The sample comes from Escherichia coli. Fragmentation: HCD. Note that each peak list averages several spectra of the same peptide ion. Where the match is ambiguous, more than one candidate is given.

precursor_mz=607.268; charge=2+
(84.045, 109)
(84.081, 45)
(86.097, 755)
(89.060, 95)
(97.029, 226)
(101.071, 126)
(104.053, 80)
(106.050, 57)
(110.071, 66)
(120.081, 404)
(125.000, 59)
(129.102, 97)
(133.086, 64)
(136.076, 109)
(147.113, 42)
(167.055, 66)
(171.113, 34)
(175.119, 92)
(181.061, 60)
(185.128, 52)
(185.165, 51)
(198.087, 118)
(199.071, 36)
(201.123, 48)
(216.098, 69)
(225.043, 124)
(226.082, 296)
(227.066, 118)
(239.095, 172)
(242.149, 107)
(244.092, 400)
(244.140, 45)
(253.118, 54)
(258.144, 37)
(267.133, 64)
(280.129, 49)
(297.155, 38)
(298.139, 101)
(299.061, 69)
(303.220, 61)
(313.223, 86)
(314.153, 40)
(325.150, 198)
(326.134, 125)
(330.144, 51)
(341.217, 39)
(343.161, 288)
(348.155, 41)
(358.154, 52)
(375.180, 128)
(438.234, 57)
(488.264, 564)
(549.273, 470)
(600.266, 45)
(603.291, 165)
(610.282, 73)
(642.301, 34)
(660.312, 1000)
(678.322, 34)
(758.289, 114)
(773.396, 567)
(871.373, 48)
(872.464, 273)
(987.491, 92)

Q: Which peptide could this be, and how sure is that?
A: {"QDVLGDLMS[+79.9663]R": 0.99}

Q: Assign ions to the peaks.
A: 84.045 [imm Q-NH3]; 86.097 [imm L/I]; 101.071 [a1]; 104.053 [imm M]; 171.113 [internal-LG]; 175.119 [y1]; 216.098 [a2]; 226.082 [b2-H2O]; 227.066 [b2-NH3]; 244.092 [b2]; 244.140 [y2-H3PO4]; 325.150 [b3-H2O]; 326.134 [b3-NH3]; 343.161 [b3]; 375.180 [y3-H3PO4]; 438.234 [b4-H2O]; 488.264 [y4-H3PO4]; 603.291 [y5-H3PO4]; 610.282 [b6-H2O]; 660.312 [y6-H3PO4]; 758.289 [y6]; 773.396 [y7-H3PO4]; 871.373 [y7]; 872.464 [y8-H3PO4]; 987.491 [y9-H3PO4]

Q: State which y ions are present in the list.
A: y1, y6 and y7.

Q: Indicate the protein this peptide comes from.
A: Trigger factor (tig, P0A850), residues 64 to 73.

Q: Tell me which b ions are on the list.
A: b2 and b3.

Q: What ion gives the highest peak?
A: The ion y6-H3PO4 accounts for m/z 660.312: the last 6 residues (GDLMSR), charge 1+ after loss of phosphoric acid.